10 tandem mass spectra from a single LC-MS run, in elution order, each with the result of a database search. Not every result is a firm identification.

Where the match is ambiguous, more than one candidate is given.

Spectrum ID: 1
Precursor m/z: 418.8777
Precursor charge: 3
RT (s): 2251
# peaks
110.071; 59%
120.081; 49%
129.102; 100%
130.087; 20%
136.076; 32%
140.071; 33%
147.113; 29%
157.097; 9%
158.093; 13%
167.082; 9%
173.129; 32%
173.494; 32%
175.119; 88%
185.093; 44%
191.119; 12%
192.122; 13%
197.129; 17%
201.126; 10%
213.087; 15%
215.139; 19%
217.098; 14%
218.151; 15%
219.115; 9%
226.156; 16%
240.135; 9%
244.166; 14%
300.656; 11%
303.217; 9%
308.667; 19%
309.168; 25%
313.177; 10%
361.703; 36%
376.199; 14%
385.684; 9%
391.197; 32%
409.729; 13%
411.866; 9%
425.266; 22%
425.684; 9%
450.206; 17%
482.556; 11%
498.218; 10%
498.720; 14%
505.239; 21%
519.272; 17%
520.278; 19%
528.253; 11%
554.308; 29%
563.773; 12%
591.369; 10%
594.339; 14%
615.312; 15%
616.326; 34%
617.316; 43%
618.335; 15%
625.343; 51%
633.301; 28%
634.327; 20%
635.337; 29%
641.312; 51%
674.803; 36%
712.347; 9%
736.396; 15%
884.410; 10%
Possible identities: {"KLENHQENSR": "99%"}
Modified residues: none
Share of listed intensity explained: 19%
Peptide ends: one end was not made by the enzyme
Assigned peaks: y1 175.119, imm(H) 110.071, y5 633.301, y4 505.239, y8-NH3²⁺ 498.720, y3 376.199, y1-NH3 158.093, y9²⁺ 563.773, y7 884.410, y8-H2O²⁺ 498.218, y6²⁺ 385.684

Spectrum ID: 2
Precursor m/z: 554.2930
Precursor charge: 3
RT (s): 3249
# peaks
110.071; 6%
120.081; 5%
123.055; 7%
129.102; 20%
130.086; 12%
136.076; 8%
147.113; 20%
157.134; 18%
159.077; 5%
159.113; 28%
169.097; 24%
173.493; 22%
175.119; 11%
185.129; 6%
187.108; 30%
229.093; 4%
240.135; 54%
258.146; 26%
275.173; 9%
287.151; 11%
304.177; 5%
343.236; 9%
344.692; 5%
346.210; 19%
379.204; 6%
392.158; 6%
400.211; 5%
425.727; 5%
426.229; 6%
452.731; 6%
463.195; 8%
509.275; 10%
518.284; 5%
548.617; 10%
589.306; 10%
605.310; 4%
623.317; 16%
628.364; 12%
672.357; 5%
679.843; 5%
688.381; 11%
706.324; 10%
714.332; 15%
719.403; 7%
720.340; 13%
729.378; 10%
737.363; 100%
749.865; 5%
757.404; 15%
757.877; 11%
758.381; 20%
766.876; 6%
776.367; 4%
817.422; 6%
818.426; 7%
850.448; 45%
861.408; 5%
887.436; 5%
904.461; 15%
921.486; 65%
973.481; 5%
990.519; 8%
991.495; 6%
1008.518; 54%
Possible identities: {"TQVK(cm)ELKEEIEEK": "50%"}
Assigned peaks: b4²⁺ 258.146, y1-H2O 129.102, y1 147.113, b6 757.404, y7 904.461, y1-NH3 130.086, b12²⁺ 757.877, y8²⁺ 509.275, prec-NH3³⁺ 548.617, y7²⁺ 452.731, b6²⁺ 379.204, y4 518.284, y7-NH3 887.436, y6 776.367

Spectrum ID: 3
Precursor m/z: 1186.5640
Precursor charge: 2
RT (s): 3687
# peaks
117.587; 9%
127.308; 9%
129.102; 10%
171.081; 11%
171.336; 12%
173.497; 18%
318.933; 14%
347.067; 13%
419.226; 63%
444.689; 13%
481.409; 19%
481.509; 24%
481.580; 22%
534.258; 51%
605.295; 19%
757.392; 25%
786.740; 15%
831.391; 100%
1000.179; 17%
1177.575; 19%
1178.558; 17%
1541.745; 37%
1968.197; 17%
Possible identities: {"KKGQEADLEAGGEEVPEAN(deam)GSAGK": "60%"}
Assigned peaks: y9 831.391, y5 419.226, y6 534.258, b15 1541.745, b7 757.392, y7 605.295, prec-H2O²⁺ 1177.575, y1-H2O 129.102

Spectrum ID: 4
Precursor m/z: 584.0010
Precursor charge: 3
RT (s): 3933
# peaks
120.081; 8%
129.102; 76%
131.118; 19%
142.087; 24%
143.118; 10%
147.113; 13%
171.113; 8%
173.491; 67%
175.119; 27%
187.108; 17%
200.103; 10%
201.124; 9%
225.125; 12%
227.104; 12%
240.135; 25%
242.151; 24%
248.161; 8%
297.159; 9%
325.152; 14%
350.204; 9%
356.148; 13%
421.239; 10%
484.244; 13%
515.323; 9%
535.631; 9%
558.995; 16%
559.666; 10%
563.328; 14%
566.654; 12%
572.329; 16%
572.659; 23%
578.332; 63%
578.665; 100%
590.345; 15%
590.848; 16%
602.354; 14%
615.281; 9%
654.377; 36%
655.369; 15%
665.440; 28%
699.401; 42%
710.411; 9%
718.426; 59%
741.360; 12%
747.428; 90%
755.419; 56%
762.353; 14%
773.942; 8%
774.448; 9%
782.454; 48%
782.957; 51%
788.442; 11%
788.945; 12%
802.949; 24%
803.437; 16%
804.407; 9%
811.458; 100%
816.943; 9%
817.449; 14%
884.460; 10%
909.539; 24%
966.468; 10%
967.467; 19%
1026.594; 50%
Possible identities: {"KQK(cm)QNRPIPQWIR": "55%", "K(cm)QKQNRPIPQWIR": "15%"}
Assigned peaks, taking the likeliest candidate: prec-NH3³⁺ iso1 578.665, y12²⁺ 811.458, y11²⁺ 747.428, prec-NH3³⁺ 578.332, y5 699.401, y10²⁺ 654.377, y1 175.119, b2-NH3 240.135, y7 909.539, y12-NH3²⁺ 802.949, y9²⁺ iso1 590.848, y9²⁺ 590.345, b12²⁺ iso1 788.945, b12²⁺ 788.442, b6²⁺ 421.239, y5²⁺ 350.204, b2-H2O²⁺ 120.081

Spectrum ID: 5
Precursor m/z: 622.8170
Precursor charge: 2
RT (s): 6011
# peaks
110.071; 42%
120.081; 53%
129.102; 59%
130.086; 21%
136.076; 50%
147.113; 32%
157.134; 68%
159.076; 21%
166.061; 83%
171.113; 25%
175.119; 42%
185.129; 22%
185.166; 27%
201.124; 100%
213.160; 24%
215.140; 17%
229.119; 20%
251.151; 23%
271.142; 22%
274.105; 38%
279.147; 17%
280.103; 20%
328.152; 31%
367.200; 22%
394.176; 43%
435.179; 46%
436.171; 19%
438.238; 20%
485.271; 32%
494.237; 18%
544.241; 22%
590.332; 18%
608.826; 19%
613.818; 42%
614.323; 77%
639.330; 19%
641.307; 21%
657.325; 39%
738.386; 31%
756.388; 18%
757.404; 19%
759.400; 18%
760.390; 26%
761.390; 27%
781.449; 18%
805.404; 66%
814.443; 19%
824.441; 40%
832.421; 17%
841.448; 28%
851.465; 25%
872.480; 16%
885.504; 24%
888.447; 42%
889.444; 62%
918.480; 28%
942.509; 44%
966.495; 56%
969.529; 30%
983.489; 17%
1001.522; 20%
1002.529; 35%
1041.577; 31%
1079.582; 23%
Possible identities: {"(fo)-HLDLSNVAGYK": "90%"}
Modified residues: formylation on the N-terminus
Share of listed intensity explained: 28%
Assigned peaks: b1 166.061, y1-H2O 129.102, y9 966.495, imm(Y) 136.076, b3 394.176, prec-H2O²⁺ 613.818, imm(H) 110.071, y1 147.113, y7 738.386, y8 851.465, a2 251.151, y10 1079.582, y3 367.200, y1-NH3 130.086, y4 438.238, b2 279.147

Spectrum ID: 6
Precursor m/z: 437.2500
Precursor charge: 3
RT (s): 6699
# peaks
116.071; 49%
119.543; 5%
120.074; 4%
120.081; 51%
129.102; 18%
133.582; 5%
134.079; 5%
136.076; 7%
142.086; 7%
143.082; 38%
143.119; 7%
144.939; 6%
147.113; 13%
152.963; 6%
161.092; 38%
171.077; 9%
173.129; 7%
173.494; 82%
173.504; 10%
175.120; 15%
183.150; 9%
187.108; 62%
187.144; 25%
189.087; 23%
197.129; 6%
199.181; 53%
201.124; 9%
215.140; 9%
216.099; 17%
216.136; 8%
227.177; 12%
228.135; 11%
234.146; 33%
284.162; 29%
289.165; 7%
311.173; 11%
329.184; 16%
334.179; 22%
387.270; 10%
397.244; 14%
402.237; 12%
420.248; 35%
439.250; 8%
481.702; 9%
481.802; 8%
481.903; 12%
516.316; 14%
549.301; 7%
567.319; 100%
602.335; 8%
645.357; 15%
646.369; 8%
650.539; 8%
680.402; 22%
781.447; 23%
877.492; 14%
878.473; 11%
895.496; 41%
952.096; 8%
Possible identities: {"STLINTLFK(cm)SK": "75%"}
Assigned peaks: y4 567.319, internal LI-CO 199.181, imm(F) 120.081, y7 895.496, a2 161.092, y3 420.248, y2 234.146, y4²⁺ 284.162, internal TL-CO 187.144, b2 189.087, y6 781.447, y5 680.402, internal FK(cm) 334.179, y1-H2O 129.102, internal NT 216.099, internal INT 329.184, b4-H2O 397.244, y7-H2O 877.492, y1 147.113, y3-H2O 402.237, internal LI 227.177, internal IN 228.135, internal INT-H2O 311.173, y7-NH3 878.473, b2-H2O 171.077, internal TL 215.140, y2-H2O 216.136, y7-H2O²⁺ 439.250, y4-H2O 549.301, internal TL-H2O 197.129

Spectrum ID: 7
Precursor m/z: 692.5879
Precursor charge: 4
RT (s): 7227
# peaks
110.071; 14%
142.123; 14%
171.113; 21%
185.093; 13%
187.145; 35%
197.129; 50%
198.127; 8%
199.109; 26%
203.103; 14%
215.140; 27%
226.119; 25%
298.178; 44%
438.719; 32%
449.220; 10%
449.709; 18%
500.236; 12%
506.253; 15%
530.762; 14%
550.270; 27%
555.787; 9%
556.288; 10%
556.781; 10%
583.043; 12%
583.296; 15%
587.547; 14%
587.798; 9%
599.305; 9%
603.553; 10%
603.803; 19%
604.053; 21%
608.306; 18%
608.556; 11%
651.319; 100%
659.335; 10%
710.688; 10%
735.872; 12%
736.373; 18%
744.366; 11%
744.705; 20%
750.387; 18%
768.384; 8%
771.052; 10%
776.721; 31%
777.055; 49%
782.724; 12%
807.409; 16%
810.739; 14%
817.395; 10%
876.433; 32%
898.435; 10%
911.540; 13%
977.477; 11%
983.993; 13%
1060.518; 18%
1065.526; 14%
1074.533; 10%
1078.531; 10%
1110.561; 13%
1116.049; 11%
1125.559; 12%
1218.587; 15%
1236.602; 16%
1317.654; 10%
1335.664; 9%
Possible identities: unknown

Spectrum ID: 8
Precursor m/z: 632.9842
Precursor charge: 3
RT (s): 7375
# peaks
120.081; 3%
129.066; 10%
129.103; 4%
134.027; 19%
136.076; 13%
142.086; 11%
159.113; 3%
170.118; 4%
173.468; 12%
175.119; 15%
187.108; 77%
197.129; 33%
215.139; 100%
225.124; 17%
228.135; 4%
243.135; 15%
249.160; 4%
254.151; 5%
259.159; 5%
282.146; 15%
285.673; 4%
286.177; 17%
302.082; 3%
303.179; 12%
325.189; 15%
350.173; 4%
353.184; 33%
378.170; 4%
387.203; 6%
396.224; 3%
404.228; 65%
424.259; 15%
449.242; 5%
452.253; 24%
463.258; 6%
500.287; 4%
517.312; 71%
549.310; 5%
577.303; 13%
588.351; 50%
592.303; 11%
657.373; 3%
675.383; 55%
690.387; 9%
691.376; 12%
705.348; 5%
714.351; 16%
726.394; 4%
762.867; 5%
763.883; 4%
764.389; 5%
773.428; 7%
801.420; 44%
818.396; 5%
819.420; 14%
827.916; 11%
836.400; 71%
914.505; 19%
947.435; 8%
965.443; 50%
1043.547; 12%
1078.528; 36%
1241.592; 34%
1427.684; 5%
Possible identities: {"EIGAVK(cm)YLEC(cm)SALTQR": "75%"}
Assigned peaks: a2 215.139, y7 836.400, y4 517.312, y3 404.228, y6 675.383, y8 965.443, y5 588.351, b7-H2O 801.420, y9 1078.528, y10 1241.592, b4-H2O 353.184, b5-H2O 452.253, b8-H2O 914.505, b2-H2O 225.124, internal VK(cm) 286.177, y11²⁺ 714.351, b2 243.135, b3-H2O 282.146, y1 175.119, imm(Y) 136.076, b9-H2O 1043.547, y2 303.179, internal K(cm)YLE 592.303, y14²⁺ 827.916, internal GA 129.066, y8-H2O 947.435, internal K(cm)YL 463.258, y3-NH3 387.203, internal VK(cm)Y 449.242, y7-H2O 818.396, y11 1427.684, y12²⁺ iso1 764.389, y11-H2O²⁺ 705.348, y4²⁺ 259.159, y12²⁺ 763.883, internal GAV 228.135, internal K(cm)Y 350.173, y4-NH3 500.287, y5-H2O²⁺ 285.673, y6-H2O 657.373

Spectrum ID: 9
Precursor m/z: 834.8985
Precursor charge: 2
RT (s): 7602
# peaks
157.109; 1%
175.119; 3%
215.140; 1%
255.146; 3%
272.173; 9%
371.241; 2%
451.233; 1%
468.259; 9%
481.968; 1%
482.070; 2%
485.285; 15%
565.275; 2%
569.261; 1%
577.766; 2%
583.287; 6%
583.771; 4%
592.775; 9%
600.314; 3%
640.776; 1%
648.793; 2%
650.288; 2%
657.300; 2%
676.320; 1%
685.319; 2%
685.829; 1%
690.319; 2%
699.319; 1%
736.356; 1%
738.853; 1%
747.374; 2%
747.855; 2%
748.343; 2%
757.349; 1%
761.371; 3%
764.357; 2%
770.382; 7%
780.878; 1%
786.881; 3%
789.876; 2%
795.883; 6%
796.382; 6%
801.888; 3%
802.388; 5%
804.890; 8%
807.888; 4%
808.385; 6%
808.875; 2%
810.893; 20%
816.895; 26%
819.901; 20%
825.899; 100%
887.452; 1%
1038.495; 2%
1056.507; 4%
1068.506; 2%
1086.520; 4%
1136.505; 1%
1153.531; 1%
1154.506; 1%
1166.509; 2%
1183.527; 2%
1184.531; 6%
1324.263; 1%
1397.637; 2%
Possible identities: unknown

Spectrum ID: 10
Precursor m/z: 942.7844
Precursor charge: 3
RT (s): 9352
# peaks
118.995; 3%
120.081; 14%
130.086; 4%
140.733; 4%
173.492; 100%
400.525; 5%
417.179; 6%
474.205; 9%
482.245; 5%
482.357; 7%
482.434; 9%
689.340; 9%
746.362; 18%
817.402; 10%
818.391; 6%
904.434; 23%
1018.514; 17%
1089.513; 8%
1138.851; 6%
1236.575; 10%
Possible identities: {"(fo)-SGPFGQIFRPDNFVFGQSGAGNNWAK": "35%"}
Assigned peaks: y9 904.434, b13²⁺ 746.362, b9 1018.514, imm(F) 120.081, y12 1236.575, y8 817.402, y6 689.340, b5 474.205, y11 1089.513, b4 417.179, y1-NH3 130.086

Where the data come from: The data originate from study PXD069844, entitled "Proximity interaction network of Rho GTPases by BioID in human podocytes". Material from Homo sapiens was analysed. Experimental condition: material: immortalized podocytes, streptavidin pulldown; treatment: BioID bait Rac1; genotype: wild type. The digestion used trypsin. Mass spectrometer: Orbitrap Fusion.